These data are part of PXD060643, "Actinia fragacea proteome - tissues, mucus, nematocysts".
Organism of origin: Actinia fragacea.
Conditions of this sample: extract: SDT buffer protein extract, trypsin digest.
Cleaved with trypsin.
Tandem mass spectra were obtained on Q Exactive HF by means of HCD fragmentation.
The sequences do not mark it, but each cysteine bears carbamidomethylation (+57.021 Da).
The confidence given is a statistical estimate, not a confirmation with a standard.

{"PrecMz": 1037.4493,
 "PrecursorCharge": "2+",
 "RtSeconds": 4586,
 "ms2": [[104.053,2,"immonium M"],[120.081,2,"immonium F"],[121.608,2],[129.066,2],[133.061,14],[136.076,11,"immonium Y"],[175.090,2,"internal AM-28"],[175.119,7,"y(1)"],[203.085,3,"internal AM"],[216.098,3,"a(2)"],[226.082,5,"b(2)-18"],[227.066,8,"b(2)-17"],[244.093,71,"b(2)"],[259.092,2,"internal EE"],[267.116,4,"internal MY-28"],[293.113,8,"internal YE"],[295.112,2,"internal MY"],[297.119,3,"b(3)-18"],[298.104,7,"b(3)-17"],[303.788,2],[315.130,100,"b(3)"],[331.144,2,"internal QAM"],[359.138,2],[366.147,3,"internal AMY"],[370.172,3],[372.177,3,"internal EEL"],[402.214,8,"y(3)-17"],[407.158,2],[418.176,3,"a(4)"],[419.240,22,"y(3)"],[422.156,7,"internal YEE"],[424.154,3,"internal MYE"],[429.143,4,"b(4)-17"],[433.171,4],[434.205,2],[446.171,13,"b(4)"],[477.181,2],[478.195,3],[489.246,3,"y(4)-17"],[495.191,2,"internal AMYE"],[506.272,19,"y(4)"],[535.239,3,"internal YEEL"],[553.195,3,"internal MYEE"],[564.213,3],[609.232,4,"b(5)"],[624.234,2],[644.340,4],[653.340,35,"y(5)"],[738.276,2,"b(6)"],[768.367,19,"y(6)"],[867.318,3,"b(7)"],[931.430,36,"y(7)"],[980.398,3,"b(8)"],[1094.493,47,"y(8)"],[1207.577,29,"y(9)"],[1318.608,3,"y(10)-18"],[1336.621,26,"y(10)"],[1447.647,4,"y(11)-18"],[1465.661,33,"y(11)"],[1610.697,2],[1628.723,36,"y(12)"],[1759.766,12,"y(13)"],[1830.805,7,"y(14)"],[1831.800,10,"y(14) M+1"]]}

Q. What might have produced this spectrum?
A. DQAMYEELYYDFSPFR (confident)

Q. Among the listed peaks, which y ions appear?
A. y1, y3, y4, y5, y6, y7, y8, y9, y10, y11, y12, y13 and y14.